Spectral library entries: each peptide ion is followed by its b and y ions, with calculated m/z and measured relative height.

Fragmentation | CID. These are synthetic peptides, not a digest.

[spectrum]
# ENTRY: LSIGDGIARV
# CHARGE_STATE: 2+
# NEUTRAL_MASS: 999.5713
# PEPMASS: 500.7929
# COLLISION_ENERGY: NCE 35
687.378 100 y7 / 400.735 89 y8++ / 442.253 79 b9++ / 800.462 51 y8 / 345.224 45 y3 / 515.330 42 y5 /
630.357 26 y6 / 486.256 24 b5 / 201.123 19 b2 / 274.187 11 y2 / 887.495 10 y9 / 444.251 9 y9++ /
458.309 9 y4 / 656.361 9 b7 / 371.229 8 b4 / 727.398 4 b8 / 314.207 3 b3 / 344.193 3 y7++ /
883.500 3 b9 / 258.169 2 y5++ / 543.277 2 b6

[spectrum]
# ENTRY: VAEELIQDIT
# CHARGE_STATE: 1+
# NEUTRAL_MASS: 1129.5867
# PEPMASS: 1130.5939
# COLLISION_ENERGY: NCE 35
1011.536 100 b9 / 898.452 40 b8 / 655.366 14 b6 / 783.425 8 b7 / 542.282 4 b5 / 589.319 1 y5

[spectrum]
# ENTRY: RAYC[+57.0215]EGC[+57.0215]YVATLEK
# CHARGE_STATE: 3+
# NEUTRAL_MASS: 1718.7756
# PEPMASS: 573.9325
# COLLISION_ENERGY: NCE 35
530.702 100 b8++ / 561.324 97 y5 / 449.171 65 b7++ / 660.393 55 y6 / 823.456 55 y7 / 615.755 52 b10++ /
490.287 38 y4 / 412.232 31 y7++ / 551.240 31 b4 / 787.342 28 b13++ / 492.247 21 y8++ / 897.334 21 b7 /
389.239 17 y3 / 520.758 17 y9++ / 737.304 17 b6 / 369.155 14 b6++ / 580.237 14 b9++ / 680.282 14 b5 /
722.821 14 b12++ / 330.700 10 y6++ / 666.279 10 b11++ / 1060.397 10 b8 / 276.155 7 y2 / 340.645 7 b5++ /
585.279 7 y10++ / 665.294 7 y11++ / 983.487 7 y8 / 391.209 3 b3 / 1040.508 3 y9

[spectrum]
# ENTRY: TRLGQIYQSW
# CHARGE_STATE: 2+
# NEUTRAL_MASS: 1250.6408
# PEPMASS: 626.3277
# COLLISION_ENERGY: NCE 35
960.526 100 b8 / 669.404 90 b6 / 292.129 80 y2 / 832.468 60 b7 / 1047.558 54 b9 / 524.283 49 b9++ /
583.251 48 y4 / 556.320 35 b5 / 205.097 28 y1 / 420.188 20 y3 / 994.499 18 y8 / 696.335 16 y5 /
258.156 14 b2 / 428.262 7 b4 / 371.240 5 b3 / 480.767 5 b8++ / 881.415 3 y7 / 416.737 2 b7++ /
575.804 2 y9++ / 824.394 2 y6

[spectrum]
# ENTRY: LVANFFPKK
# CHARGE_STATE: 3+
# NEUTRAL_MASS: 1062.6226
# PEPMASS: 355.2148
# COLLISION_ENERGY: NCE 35
426.242 100 y7++ / 475.777 14 y8++ / 213.160 11 b2 / 372.261 5 y3 / 186.634 3 y3++ / 545.308 2 b5

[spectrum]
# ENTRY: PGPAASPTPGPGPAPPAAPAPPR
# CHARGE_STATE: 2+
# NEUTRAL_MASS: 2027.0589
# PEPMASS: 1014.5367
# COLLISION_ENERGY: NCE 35
1349.685 100 b16 / 1547.833 70 y17 / 873.494 55 y9 / 937.500 36 y21++ / 1155.579 25 b14 / 537.314 22 y5 /
1195.658 22 y13 / 679.341 18 b8 / 1634.865 18 y18 / 817.936 16 y18++ / 1041.584 16 y11 / 481.241 13 b6 /
1491.759 13 b18 / 774.420 12 y17++ / 1252.632 11 b15 / 394.208 9 b5 / 608.352 9 y6 / 966.010 9 y22++ /
776.394 8 b9 / 1659.849 8 b20 / 888.973 7 y20++ / 369.224 6 y3 / 833.415 6 b10 / 1450.780 6 y16 /
987.489 5 b12 / 1705.902 5 y19 / 323.171 4 b4 / 598.333 4 y13++ / 1098.605 4 y12 / 1420.722 4 b17 /
853.455 3 y19++ / 521.296 2 y11++ / 578.293 2 b7 / 725.894 2 y16++ / 930.468 2 b11 / 944.531 2 y10 /
1776.939 1 y20

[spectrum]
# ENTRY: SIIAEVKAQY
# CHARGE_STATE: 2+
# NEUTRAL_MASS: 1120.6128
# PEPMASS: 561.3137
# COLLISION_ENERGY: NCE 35
461.256 100 y8++ / 808.420 87 y7 / 940.546 81 b9 / 737.383 69 y6 / 921.504 66 y8 / 608.340 54 y5 /
509.272 42 y4 / 314.207 39 b3 / 201.123 32 b2 / 182.081 27 y1 / 470.777 27 b9++ / 613.356 26 b6 /
385.245 25 b4 / 514.287 25 b5 / 812.488 15 b8 / 741.451 9 b7 / 381.177 7 y3 / 310.140 6 y2 /
371.229 4 b7++ / 369.195 2 y6++ / 406.747 2 b8++ / 517.798 2 y9++

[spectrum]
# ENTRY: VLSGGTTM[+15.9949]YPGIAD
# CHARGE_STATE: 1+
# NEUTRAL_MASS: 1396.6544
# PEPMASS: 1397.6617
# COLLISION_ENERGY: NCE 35
1193.587 100 b12 / 1264.624 63 b13 / 926.429 52 b9 / 1185.509 19 y12 / 635.304 15 y6 / 1098.477 12 y11 /
782.339 9 y7 / 1080.503 9 b11 / 472.240 8 y5 / 763.365 7 b8 / 883.387 5 y8 / 1023.482 4 b10 /
984.434 2 y9 / 1041.456 1 y10 / 1298.593 1 y13